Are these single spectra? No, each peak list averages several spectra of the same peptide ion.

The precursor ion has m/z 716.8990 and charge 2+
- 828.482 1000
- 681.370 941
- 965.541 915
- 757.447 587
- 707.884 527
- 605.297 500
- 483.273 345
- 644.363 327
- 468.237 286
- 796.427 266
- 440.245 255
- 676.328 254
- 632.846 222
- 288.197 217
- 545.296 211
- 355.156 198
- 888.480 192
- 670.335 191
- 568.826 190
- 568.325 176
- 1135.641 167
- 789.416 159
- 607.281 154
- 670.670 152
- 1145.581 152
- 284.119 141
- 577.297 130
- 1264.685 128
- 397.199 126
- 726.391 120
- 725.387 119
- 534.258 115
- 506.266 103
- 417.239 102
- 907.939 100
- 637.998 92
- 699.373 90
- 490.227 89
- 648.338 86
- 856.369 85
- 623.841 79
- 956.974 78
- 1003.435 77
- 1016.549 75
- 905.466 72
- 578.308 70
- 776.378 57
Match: APEGLHALVQELR, probability 99%
Mods: none
Bonds covered: 11 of 12
Annotation: 828.482 = y7; 681.370 = y12++; 965.541 = y8; 757.447 = y6; 707.884 = parent-H2O++; 605.297 = b6; 483.273 = y8++; 644.363 = y5; 468.237 = b5; 440.245 = a5; 676.328 = b7; 632.846 = y11++; 288.197 = y2; 545.296 = y4; 355.156 = b4; 888.480 = b9; 568.826 = y10++ M+1; 568.325 = y10++; 1135.641 = y10; 789.416 = b8; 1145.581 = b11; 284.119 = int. PEG; 577.297 = a6; 1264.685 = y11; 397.199 = int. PEGL; 534.258 = int. PEGLH; 417.239 = y3; 648.338 = a7; 623.841 = y11-H2O++; 1016.549 = b10; 578.308 = a6 M+1

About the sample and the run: The specimen is from Zea mays. Frag. method: CID.